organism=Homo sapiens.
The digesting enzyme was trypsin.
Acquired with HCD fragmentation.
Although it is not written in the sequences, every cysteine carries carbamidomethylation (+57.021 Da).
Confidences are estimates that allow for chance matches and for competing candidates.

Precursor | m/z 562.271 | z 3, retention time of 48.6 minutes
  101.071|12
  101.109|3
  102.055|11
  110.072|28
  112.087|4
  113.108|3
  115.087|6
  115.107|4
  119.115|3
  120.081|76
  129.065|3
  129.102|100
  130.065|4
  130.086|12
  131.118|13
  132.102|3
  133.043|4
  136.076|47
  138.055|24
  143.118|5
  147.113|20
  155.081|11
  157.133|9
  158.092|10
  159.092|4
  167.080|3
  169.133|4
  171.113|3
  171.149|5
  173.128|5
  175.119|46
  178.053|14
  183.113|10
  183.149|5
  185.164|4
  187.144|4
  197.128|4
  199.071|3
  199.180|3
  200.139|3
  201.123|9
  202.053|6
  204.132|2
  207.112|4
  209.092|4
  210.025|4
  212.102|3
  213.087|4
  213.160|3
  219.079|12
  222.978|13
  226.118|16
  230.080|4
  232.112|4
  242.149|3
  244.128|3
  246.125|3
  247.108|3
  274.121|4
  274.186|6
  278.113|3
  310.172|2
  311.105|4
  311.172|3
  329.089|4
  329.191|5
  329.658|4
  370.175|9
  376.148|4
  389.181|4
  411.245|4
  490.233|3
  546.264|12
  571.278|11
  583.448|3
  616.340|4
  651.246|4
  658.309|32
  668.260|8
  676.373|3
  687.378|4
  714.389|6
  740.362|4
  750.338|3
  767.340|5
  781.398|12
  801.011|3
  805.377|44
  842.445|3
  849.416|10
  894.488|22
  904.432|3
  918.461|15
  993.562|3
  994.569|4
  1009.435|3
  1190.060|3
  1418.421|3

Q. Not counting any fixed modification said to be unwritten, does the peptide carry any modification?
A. Yes, it bears oxidation on M4.

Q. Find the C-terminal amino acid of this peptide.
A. Arginine (R).

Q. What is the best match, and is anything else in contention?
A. DKYM[Oxidation]NVLFSCHVR (almost certain)

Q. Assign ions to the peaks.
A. {"y1": 175.12, "y2": 274.19, "y3": 411.25, "y4": 571.28, "y5": 658.31, "y5^2": 329.66, "y6": 805.38, "y7": 918.46, "b2": 244.13, "b6": 767.34, "y1-NH3": 158.09, "b2-H2O": 226.12, "b3-H2O": 389.18, "b5-NH3": 651.25, "imm H": 110.07, "imm R-NH3": 112.09, "imm F": 120.08, "imm C(cam)": 133.04, "imm Y": 136.08}